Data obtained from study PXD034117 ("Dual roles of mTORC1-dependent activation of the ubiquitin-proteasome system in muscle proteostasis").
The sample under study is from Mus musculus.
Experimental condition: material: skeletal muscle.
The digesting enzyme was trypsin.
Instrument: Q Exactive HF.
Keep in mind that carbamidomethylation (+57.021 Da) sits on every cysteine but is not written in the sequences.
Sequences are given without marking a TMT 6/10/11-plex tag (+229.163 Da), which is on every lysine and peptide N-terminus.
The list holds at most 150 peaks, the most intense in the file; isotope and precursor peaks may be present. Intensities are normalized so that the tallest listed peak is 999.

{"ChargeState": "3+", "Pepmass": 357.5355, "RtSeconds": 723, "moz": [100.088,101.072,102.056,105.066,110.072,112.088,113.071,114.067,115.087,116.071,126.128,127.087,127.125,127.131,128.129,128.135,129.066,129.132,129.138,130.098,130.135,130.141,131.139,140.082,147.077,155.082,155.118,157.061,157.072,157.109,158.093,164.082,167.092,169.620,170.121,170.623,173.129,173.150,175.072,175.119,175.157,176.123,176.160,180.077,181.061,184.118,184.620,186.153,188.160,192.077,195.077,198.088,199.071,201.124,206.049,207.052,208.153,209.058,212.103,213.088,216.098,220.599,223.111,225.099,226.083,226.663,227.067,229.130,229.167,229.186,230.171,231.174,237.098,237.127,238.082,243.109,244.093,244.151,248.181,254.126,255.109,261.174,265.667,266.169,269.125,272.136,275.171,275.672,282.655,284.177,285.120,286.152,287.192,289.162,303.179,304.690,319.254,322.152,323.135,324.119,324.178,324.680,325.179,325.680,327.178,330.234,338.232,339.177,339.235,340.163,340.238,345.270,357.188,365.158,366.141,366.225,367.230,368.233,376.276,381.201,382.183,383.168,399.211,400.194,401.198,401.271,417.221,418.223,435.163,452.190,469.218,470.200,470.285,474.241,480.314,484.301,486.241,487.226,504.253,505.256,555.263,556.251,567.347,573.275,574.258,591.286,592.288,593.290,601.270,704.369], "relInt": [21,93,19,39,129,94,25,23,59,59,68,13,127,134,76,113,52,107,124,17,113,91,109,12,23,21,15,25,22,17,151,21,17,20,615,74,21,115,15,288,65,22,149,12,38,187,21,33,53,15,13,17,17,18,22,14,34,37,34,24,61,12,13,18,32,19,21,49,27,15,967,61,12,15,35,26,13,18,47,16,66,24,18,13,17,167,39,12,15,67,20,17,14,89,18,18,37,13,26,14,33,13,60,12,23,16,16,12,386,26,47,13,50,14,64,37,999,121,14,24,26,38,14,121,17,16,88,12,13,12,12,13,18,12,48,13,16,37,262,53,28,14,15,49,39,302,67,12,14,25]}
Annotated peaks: 175.12 -> y1, 289.16 -> y2, 417.22 -> y3, 504.25 -> y4, 591.29 -> y5, 704.37 -> y6, 367.23 -> b1, 184.12 -> b1^2+, 480.31 -> b2, 567.35 -> b3, 284.18 -> b3^2+, 157.11 -> y1-18, 158.09 -> y1-17, 272.14 -> y2-17, 399.21 -> y3-18, 400.19 -> y3-17, 486.24 -> y4-18, 487.23 -> y4-17, 573.28 -> y5-18, 574.26 -> y5-17, 275.17 -> b3-18^2+, 339.24 -> a1, 147.08 -> int SS-28, 157.06 -> int SS-18, 173.13 -> int LS-28, 175.07 -> int SS, 198.09 -> int SQ-18, 201.12 -> int LS, 216.10 -> int SQ, 243.11 -> int QN, 101.07 -> Q immonium, 110.07 -> H immonium, 112.09 -> R-17 immonium, 230.17 -> whole tag, 126.13 -> tag reporter, 127.13 -> tag reporter, 127.13 -> tag reporter, 128.13 -> tag reporter, 128.14 -> tag reporter, 129.13 -> tag reporter, 129.14 -> tag reporter, 130.14 -> tag reporter, 130.14 -> tag reporter, 131.14 -> tag reporter, 176.12 -> y1 isotope, 184.62 -> b1^2+ isotope, 231.17 -> whole tag isotope, 275.67 -> b3-18^2+ isotope, 340.24 -> a1 isotope, 368.23 -> b1 isotope, 401.20 -> y3-17 isotope, 418.22 -> y3 isotope, 505.26 -> y4 isotope, 592.29 -> y5 isotope, 593.29 -> y5 2nd isotope
Potential peptides:
- HLSSQNR - 0.99
Elemental formula: C41[13C]4H76N15[15N]O14 | Bonds covered: 6 of 6 | Species: Mus musculus | Residues whose order the peaks leave open: none